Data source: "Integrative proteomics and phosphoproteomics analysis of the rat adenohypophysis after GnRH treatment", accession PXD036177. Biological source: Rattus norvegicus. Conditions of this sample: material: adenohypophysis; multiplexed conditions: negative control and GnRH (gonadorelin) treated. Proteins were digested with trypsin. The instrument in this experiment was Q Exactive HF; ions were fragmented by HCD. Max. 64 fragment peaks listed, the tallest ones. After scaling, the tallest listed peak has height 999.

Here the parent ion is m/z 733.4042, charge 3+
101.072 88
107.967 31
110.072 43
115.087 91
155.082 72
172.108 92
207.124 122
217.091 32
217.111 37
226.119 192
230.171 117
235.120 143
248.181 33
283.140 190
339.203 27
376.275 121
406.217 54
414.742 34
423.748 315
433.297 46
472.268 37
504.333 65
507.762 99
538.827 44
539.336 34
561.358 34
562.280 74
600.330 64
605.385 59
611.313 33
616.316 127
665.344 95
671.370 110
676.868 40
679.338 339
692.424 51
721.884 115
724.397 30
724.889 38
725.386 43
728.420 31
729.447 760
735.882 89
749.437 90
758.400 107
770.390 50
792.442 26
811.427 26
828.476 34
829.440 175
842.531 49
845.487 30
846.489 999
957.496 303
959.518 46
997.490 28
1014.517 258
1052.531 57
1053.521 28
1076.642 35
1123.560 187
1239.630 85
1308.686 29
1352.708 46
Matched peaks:
mz,ion
376.275,y1+ +K[+229.1629]
504.333,y2+ +Q
605.385,y3+ +T
749.437,y5+ +GS
846.489,y6+ +P
423.748,y6++
472.268,b2+ +[+229.1629]-NQ
600.330,b3+ +Q
671.370,b4+ +A
758.400,b5+ +S
829.440,b6+ +A
957.496,b7+ +Q
1014.517,b8+ +G
1239.630,b10+ +PQ
1352.708,b11+ +I
828.476,y6-H2O+
414.742,y6-H2O++
676.868,y11-NH3++
811.427,b6-H2O+
997.490,b8-NH3+
155.082,internal GP
226.119,internal PQ
283.140,internal QGP
339.203,internal PQI
101.072,Q immonium
230.171,tag ion
Best candidate: [+229.1629]-NQQASAQGPQIPGSTQK[+229.1629] (prob. 0.99)
Modifications: a TMT 6/10/11-plex tag on the N-terminus and a TMT 6/10/11-plex tag on K17 | Elemental formula: C87[13C]8H158N26[15N]2O31 | Precursor mass error: +2.3 ppm | Protein: Polyhomeotic homolog 1 (Phc1, A0A8I6AHM8) | Residues: 242-258 | Taxon: Rattus norvegicus